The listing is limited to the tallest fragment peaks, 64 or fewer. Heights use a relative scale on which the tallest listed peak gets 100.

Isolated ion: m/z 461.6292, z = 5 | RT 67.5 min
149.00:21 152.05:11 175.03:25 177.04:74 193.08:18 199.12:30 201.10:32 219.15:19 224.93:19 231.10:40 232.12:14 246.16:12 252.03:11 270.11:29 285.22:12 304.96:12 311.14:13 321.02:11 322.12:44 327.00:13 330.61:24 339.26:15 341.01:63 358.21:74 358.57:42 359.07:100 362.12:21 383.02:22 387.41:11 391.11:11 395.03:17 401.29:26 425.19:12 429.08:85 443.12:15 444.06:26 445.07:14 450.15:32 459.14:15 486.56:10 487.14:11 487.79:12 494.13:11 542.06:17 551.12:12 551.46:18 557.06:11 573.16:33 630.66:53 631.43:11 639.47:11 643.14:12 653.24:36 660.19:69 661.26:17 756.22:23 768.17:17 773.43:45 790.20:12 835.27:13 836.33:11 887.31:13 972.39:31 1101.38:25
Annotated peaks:
- 175.03: y1 +R
- 322.12: y2 +F
- 459.14: y3 +H
- 573.16: y4 +N
- 660.19: y5 +S
- 330.61: y5++
- 773.43: y6 +L
- 387.41: y6++
- 835.27: b6
- 972.39: b7 +H
- 486.56: b7++
- 653.24: b10++ +FAD
- 643.14: y5-NH3
- 756.22: y6-NH3
- 1101.38: b8-H2O
- 177.04: a1
- 661.26: y5 13C
Proposed peptide: (+57.02)-FETDREHFADLLLSNHFR [low] or FETDREH(+57.02)FADLLLSNHFR [very low] or FETDRE(+57.02)HFADLLLSNHFR [very low] or FETD(+57.02)REHFADLLLSNHFR [very low]
Too few site-determining ions to place the modification firmly.
Measured neutral mass: 2303.110 Da

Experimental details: Protein digestion was performed with trypsin. Fragmentation by HCD. Low-resolution MS/MS; allow 0.5 m/z on fragment masses.